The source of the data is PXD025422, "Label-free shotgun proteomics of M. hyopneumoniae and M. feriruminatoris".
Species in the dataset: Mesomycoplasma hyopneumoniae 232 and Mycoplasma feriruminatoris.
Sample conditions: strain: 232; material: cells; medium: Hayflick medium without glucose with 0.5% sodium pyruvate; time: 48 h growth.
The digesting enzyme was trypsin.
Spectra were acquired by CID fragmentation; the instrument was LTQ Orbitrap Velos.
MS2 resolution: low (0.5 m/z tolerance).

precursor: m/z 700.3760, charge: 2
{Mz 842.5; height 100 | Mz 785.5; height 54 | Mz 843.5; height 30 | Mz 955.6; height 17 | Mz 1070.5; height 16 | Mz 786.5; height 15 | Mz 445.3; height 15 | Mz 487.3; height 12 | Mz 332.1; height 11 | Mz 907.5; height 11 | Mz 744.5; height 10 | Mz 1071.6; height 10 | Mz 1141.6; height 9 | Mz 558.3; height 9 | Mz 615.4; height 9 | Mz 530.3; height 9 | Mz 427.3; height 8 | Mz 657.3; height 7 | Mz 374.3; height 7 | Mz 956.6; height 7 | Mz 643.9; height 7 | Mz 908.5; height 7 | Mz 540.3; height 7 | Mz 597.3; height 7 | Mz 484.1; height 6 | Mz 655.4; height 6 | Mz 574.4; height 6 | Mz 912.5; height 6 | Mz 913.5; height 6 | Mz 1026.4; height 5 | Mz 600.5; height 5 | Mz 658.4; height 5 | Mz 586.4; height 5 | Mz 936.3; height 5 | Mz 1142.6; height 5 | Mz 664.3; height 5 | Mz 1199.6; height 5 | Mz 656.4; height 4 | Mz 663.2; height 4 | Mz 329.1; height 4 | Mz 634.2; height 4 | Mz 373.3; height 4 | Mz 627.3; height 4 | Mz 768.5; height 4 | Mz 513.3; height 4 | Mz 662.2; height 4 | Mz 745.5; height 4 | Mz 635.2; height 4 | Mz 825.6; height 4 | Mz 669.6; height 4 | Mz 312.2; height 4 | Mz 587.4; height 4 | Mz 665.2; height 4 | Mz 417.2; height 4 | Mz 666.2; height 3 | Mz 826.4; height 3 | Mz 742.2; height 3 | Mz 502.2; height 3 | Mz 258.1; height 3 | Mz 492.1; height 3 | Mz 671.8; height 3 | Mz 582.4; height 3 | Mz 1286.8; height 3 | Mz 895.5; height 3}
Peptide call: ISEDLGPNSLNLK (99%)
Theoretical neutral mass: 1398.7355 Da | Precursor mass error: +1.4 ppm | Share of listed intensity explained: 67% | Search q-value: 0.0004 | Organism: Mesomycoplasma hyopneumoniae | Stretches of unproven order: P7-N8, N11-K13
Peak labels: 312.2 [b3-H2O], 374.3 [y3], 417.2 [a4], 427.3 [b4-H2O], 445.3 [b4], 487.3 [y4], 530.3 [a5], 540.3 [b5-H2O], 558.3 [b5], 574.4 [y5], 597.3 [b6-H2O], 600.5 [y11++], 615.4 [b6], 643.9 [y12++], 768.5 [y7-NH3], 785.5 [y7], 786.5 [y7 iso1], 825.6 [y8-NH3], 826.4 [b8], 842.5 [y8], 843.5 [y8 iso1], 895.5 [b9-H2O], 955.6 [y9], 956.6 [y9 iso1], 1070.5 [y10], 1071.6 [y10 iso1], 1199.6 [y11], 1286.8 [y12]